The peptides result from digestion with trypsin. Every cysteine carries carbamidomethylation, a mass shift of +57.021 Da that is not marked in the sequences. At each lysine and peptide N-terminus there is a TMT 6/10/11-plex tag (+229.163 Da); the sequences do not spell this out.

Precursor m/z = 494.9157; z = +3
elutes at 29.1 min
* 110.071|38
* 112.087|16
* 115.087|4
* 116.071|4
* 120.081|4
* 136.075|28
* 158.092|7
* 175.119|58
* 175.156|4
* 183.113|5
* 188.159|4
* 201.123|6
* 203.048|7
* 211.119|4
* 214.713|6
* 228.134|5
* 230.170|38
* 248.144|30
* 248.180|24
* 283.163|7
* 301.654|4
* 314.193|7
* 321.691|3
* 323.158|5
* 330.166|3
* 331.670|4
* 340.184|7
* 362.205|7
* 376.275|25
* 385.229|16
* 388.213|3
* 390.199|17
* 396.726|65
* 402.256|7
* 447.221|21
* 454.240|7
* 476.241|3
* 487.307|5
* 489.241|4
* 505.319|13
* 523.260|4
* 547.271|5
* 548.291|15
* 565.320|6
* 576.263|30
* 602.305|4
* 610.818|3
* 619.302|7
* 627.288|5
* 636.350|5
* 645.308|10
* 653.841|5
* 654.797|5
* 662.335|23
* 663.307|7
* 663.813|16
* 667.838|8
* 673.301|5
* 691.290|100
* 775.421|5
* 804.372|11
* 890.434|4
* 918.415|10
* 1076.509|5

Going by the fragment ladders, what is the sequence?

Precursor record: m/z 494.9157 | charge 3+ | neutral mass 1481.725 Da.

y ladder, read from the C-terminal end, beginning with water plus a proton (19.018):
y1 175.119: +156.101 = R
y3 402.256: +227.137 = maybe A + R, or L/I + N, or Q + V; order not shown
y4 565.320: +163.064 = Y
From the end of the y ladder to the whole peptide (MH+): 917.41 = an unassigned stretch

With a proton (1.007) as the starting point, the b ladder from the N-terminus reads:
b1 390.199: +389.192 = C(+57.02) with the terminal +229.16
b2 447.221: +57.022 = G
b3 576.263: +129.042 = E
b4 691.290: +115.027 = D
b5 804.372: +113.082 = L/I
b6 918.415: +114.043 = N

These singly charged ions give only part of the sequence: CGEDLNY[227.137 Da]R. Any L could be I.

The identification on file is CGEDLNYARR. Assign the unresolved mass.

227.137 = AR (calculated 227.138)
The whole peptide comes to 1481.725 Da, against 1481.725 measured.

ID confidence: 99%
Assignments:
- 691.29: b4
- 396.73: y6++
- 175.12: y1
- 230.17: intact tag
- 576.26: b3
- 136.08: Imm-Y
- 662.34: y5-NH3
- 447.22: b2
- 390.20: b1
- 112.09: Imm-R-NH3
- 385.23: y3-NH3
- 548.29: y4-NH3
- 804.37: b5
- 918.42: b6
- 283.16: y4++
- 340.18: y5++
- 362.21: a1
- 454.24: y7++
- 158.09: y1-NH3
- 314.19: y2-NH3
- 402.26: y3
- 565.32: y4
- 228.13: internal LN
- 547.27: y9++
- 1076.51: y9-NH3
- 775.42: y6-NH3
- 489.24: p-NH3+++
- 331.67: y5-NH3++
- 388.21: y6-NH3++